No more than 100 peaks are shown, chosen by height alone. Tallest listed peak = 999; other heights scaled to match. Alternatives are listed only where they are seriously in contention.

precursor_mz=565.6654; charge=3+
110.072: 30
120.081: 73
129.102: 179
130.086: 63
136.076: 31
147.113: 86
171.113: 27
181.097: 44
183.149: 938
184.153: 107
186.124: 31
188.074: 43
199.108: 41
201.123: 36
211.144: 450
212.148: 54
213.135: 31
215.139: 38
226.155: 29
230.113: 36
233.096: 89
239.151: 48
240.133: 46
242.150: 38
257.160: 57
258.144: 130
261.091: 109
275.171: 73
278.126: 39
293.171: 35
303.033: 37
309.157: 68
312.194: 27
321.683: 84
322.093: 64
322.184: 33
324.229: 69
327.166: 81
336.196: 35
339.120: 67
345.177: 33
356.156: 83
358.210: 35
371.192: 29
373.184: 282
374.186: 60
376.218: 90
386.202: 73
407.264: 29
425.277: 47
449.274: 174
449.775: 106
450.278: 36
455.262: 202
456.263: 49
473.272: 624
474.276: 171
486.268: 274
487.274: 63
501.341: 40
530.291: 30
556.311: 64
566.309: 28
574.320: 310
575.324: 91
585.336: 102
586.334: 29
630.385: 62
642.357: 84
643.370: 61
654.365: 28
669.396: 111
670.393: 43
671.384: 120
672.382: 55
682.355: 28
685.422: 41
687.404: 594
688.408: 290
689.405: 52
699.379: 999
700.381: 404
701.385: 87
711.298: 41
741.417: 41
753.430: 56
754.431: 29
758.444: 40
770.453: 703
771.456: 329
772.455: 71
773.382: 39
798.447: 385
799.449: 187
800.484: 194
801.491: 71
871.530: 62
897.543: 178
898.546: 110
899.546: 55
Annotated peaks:
147.113: y_1
275.171: y_2
376.218: y_3
473.272: y_4
574.320: y_5
687.404: y_6
800.484: y_7
897.543: y_8
449.274: y_8²⁺
373.184: b_3
486.268: b_4
585.336: b_5
293.171: b_5²⁺
642.357: b_6
321.683: b_6²⁺
699.379: b_7
798.447: b_8
129.102: y_1-H2O
130.086: y_1-NH3
257.160: y_2-H2O
258.144: y_2-NH3
358.210: y_3-H2O
455.262: y_4-H2O
556.311: y_5-H2O
669.396: y_6-H2O
356.156: b_3-NH3
682.355: b_7-NH3
671.384: a_7
770.453: a_8
171.113: int. TP-CO
181.097: int. TP-H2O
183.149: int. PI-CO
199.108: int. TP
211.144: int. PI
215.139: int. IT
230.113: int. TQ
309.157: int. PTQ-H2O
312.194: int. ITP
324.229: int. PII
327.166: int. PTQ
425.277: int. PIIT
184.153: int. PI-CO isotope
212.148: int. PI isotope
322.184: b_6²⁺ isotope
374.186: b_3 isotope
449.775: y_8²⁺ isotope
450.278: y_8²⁺ 2nd isotope
456.263: y_4-H2O isotope
474.276: y_4 isotope
487.274: b_4 isotope
575.324: y_5 isotope
670.393: y_6-H2O isotope
672.382: a_7 isotope
688.408: y_6 isotope
700.381: b_7 isotope
701.385: b_7 2nd isotope
771.456: a_8 isotope
772.455: a_8 2nd isotope
799.449: b_8 isotope
801.491: y_7 isotope
898.546: y_8 isotope
899.546: y_8 2nd isotope
Best match: RTDIVGGVPIITPTQK (99%)
Calculated monoisotopic mass: 1693.9727 Da
Precursor mass error: +1.0 ppm
Cleavages seen: 13 of 15
Organism: Homo sapiens
Order taken from the database: R1-D3

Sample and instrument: The sample is from Homo sapiens. The peptide ions were fragmented by HCD.